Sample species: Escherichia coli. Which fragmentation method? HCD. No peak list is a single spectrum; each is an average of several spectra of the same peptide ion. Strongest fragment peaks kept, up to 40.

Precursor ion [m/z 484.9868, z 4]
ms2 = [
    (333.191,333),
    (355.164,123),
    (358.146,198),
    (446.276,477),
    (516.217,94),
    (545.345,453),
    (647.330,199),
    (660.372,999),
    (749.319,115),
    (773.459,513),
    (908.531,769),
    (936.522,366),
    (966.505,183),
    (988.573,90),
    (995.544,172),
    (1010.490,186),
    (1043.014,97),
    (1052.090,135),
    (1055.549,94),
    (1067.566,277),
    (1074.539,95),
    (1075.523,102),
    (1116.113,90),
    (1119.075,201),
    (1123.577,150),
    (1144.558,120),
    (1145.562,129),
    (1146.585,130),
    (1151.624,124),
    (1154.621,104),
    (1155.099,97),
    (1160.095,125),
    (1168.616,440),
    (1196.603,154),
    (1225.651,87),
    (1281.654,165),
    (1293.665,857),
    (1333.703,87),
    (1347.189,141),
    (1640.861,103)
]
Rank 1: C(cam)QQQVPEMYLDVLASR
Estimated probability: 99%
PTMs: carbamidomethylation on C1 | Formula: C82H133N23O27S2 | Calculated monoisotopic mass: 1935.9183 Da | Matched intensity: 53% | From protein: Esterase FrsA (frsA, P04335) | Protein's organism: Escherichia coli | Residues whose order the peaks leave open: C1-V5, A14-R16
Peak labels: 660.372 y6, 1293.665 y11, 773.459 y7, 446.276 y4, 545.345 y5, 936.522 y8, 333.191 y3, 1067.566 y9, 647.330 y11++, 358.146 int PEM, 1196.603 y10, 749.319 int PEMYLD